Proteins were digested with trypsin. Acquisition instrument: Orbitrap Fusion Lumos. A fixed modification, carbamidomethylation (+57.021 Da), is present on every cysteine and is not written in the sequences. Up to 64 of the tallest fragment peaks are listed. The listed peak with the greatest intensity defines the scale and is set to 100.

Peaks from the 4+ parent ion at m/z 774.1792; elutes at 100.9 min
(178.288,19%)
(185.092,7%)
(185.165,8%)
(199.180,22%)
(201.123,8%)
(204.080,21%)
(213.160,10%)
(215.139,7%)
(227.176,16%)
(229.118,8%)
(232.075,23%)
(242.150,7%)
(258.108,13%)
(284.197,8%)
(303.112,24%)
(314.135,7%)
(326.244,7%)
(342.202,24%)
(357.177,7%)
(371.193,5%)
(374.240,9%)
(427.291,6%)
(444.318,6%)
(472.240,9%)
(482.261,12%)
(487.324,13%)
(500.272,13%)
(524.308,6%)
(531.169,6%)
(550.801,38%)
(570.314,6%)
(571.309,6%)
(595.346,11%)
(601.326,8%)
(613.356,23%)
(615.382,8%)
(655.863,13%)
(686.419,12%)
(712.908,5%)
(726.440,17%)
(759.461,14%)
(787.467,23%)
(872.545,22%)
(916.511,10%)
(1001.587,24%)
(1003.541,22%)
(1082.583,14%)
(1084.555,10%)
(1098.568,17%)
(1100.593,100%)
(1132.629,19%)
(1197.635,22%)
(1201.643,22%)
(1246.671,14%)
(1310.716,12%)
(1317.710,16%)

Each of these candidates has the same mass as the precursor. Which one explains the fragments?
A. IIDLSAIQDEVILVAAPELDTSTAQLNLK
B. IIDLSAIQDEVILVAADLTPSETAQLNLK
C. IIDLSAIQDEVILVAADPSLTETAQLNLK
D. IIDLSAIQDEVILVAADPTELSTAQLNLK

The answer is B.

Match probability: 99%
Ions assigned: 185.092: int(PS) | 185.165: int(VI-CO) | 199.180: a2 | 201.123: int(LS) | 213.160: int(VI) | 215.139: int(LT) | 227.176: b2 | 229.118: int(ID) | 242.150: int(IQ) | 258.108: int(AAD) | 284.197: int(LVA) | 314.135: int(PSE) | 326.244: int(VIL) | 342.202: b3 | 357.177: int(IQD) | 371.193: int(AADL) | 374.240: y3 | 487.324: y4 | 524.308: b5-H2O | 550.801: y10^2 | 595.346: b6-H2O | 601.326: y11^2 | 613.356: b6 | 615.382: y5 | 686.419: y6 | 726.440: b7 | 787.467: y7 | 916.511: y8 | 1003.541: y9 | 1082.583: y10-H2O | 1098.568: b10 | 1100.593: y10 | 1197.635: b11 | 1201.643: y11 | 1310.716: b12